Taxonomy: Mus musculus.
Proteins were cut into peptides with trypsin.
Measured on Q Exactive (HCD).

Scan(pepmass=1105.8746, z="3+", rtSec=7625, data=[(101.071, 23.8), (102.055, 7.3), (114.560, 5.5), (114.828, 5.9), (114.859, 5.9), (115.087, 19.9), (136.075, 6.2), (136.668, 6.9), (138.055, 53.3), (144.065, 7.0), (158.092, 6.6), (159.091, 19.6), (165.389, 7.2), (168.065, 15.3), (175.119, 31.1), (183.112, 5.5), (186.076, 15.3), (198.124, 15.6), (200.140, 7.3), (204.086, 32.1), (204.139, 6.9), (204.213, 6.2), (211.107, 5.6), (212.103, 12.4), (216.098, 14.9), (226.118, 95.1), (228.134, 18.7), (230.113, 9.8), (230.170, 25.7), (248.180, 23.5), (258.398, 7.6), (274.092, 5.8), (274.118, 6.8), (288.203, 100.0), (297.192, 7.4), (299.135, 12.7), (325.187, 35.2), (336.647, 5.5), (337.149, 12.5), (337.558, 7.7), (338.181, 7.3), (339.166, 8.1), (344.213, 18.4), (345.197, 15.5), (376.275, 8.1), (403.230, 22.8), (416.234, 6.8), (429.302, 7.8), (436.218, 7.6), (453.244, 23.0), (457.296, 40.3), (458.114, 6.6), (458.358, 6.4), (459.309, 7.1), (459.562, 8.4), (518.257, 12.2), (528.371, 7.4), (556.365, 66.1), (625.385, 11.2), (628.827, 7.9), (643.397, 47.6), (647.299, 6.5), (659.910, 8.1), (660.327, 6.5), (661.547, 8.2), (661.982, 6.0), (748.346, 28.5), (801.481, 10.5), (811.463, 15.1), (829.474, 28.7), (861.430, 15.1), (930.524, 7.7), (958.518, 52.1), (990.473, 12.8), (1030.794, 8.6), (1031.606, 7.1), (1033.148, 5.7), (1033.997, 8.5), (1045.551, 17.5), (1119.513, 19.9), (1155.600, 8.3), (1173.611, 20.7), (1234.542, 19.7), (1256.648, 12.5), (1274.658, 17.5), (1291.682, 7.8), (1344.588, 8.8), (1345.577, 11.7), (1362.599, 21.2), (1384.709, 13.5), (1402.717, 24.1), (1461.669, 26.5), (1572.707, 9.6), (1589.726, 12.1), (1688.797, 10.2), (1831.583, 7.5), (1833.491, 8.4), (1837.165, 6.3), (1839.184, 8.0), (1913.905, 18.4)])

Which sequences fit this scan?
(tmt)-NLVSWESQTQPQVQVQDEEITEDDLR
ID confidence: almost certain

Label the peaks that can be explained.
175.12 y1 +R, 288.20 y2 +L, 403.23 y3 +D, 518.26 y4 +D, 647.30 y5 +E, 748.35 y6 +T, 861.43 y7 +I, 990.47 y8 +E, 1119.51 y9 +E, 1234.54 y10 +D, 1362.60 y11 +Q, 1461.67 y12 +V, 1589.73 y13 +Q, 1688.80 y14 +V, 1913.91 y16 +PQ, 344.21 b1 +(tmt)-N, 457.30 b2 +L, 556.37 b3 +V, 643.40 b4 +S, 829.47 b5 +W, 958.52 b6 +E, 1045.55 b7 +S, 1173.61 b8 +Q, 1274.66 b9 +T, 1402.72 b10 +Q, 158.09 y1-NH3, 1344.59 y11-H2O, 1345.58 y11-NH3, 1572.71 y13-NH3, 625.39 b4-H2O, 811.46 b5-H2O, 1155.60 b8-H2O, 1256.65 b9-H2O, 1384.71 b10-H2O, 429.30 a2, 528.37 a3, 801.48 a5, 930.52 a6, 198.12 internal QP-CO, 200.14 internal QV-CO, 212.10 internal QT-H2O, 216.10 internal SQ, 226.12 internal QP, 228.13 internal QV, 230.11 internal QT, 274.12 internal SW, 325.19 internal PQV, 453.24 internal QPQV, 101.07 imm Q, 102.06 imm E, 159.09 imm W, 230.17 intact tag

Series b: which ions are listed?
b1, b2, b3, b4, b5, b6, b7, b8, b9 and b10.